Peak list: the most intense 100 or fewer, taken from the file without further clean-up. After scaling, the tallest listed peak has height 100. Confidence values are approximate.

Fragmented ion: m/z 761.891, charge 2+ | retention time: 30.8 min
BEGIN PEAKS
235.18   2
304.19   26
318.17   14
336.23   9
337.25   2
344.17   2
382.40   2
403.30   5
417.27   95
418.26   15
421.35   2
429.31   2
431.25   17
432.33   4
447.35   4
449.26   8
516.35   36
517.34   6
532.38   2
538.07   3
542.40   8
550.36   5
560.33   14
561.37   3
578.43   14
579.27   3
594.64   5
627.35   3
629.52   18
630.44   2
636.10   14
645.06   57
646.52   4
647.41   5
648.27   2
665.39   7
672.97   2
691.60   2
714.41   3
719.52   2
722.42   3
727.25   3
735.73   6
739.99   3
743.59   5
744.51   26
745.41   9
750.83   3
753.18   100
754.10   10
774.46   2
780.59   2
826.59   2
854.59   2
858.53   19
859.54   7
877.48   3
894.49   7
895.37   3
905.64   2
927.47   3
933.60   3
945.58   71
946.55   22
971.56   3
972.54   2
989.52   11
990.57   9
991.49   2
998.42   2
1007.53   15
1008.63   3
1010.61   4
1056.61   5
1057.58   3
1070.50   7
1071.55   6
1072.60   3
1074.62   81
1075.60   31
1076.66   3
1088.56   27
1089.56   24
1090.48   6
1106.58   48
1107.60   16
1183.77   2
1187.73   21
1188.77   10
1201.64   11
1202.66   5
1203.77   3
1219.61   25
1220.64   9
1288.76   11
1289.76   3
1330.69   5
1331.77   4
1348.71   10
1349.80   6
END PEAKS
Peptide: SFTIESNDLVIER, high
Molecular formula: C66H107N17O24 | Monoisotopic mass: 1521.7675 Da | Matched intensity: 84% | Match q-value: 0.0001 | Organism: Eubacterium limosum | Observed mass: 1521.767 Da
Assigned peaks: 235.18 is b2 | 304.19 is y2 | 318.17 is b3-18 | 336.23 is b3 | 417.27 is y3 | 418.26 is y3 M+1 | 421.35 is a4 | 431.25 is b4-18 | 432.33 is b4-18 M+1 | 449.26 is b4 | 516.35 is y4 | 517.34 is y4 M+1 | 550.36 is a5 | 560.33 is b5-18 | 561.37 is b5-18 M+1 | 578.43 is b5 | 579.27 is b5 M+1 | 629.52 is y5 | 630.44 is y5 M+1 | 636.10 is y11-18^2 | 645.06 is y11^2 | 647.41 is b6-18 | 648.27 is b6-18 M+1 | 665.39 is b6 | 744.51 is y6 | 745.41 is y6 M+1 | 753.18 is p-18^2 | 858.53 is y7 | 859.54 is y7 M+1 | 877.48 is b8-17 | 894.49 is b8 | 895.37 is b8 M+1 | 927.47 is y8-18 | 945.58 is y8 | 946.55 is y8 M+1 | 989.52 is b9-18 | 1007.53 is b9 | 1008.63 is b9 M+1 | 1056.61 is y9-18 | 1074.62 is y9 | 1075.60 is y9 M+1 | 1088.56 is b10-18 | 1106.58 is b10 | 1107.60 is b10 M+1 | 1187.73 is y10 | 1188.77 is y10 M+1 | 1201.64 is b11-18 | 1219.61 is b11 | 1220.64 is b11 M+1 | 1288.76 is y11 | 1289.76 is y11 M+1 | 1330.69 is b12-18 | 1348.71 is b12 | 1349.80 is b12 M+1

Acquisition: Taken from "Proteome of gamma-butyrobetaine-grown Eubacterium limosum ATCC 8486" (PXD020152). The material is from Eubacterium limosum. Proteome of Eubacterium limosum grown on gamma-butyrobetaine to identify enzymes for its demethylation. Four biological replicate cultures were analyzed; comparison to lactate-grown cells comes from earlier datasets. Proteolysis: trypsin. Instrument | Orbitrap Fusion. Fragment masses are of low resolution, good to about 0.5 m/z.